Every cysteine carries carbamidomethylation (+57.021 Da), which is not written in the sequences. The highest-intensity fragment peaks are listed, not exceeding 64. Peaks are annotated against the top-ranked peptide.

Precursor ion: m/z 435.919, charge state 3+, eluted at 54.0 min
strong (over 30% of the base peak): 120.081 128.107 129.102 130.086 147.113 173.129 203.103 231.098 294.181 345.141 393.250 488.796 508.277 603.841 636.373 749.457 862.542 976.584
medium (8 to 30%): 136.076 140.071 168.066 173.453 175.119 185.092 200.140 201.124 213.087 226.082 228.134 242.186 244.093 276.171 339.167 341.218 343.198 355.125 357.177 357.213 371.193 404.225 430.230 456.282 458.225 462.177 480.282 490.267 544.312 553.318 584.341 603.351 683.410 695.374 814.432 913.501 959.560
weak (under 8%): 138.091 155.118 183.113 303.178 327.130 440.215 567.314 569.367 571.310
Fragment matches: 203.103: int(TE-CO); 749.457: y6; 147.113: y1; 231.098: int(TE); 129.102: y1-H2O; 636.373: y5; 603.841: y10++; 294.181: y2; 345.141: int(TEN); 976.584: y8; 508.277: y4; 130.086: y1-NH3; 173.129: a2; 862.542: y7; 120.081: immonium F; 393.250: y3; 488.796: y8++; 200.140: int(NL-CO); 244.093: int(EN); 544.312: y9-H2O++; 458.225: int(TENL); 553.318: y9++; 201.124: b2; 490.267: y4-H2O; 913.501: b8; 228.134: int(NL); 226.082: int(EN-H2O); 959.560: y8-NH3; 357.177: int(ENL); 213.087: int(TE-H2O); 341.218: int(NLL); 339.167: int(ENL-H2O); 456.282: int(LKDV); 343.198: int(KDV); 480.282: y8-NH3++; 242.186: int(LK); 276.171: y2-H2O; 357.213: int(LKD); 327.130: int(TEN-H2O); 183.113: b2-H2O
Best match: VTENLLKDVFK, probability 0.99
Mods: none
Matched intensity: 82%
Cleavages seen: 10 of 10
From protein: Aspartate--tRNA(Asp/Asn) ligase (aspS, A0AA86AJZ6)
Organism: Sulfurospirillum multivorans
Neutral mass: 1304.735 Da
Residues whose order the peaks leave open: none

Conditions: Species in the dataset: Sulfurospirillum multivorans and Sulfurospirillum cavolei NBRC 109482. Experimental condition: material: cells; extract: crude extract, short SDS gel cleanup. Protein cleavage by trypsin. Mass spectrometer Orbitrap Fusion, fragmentation HCD.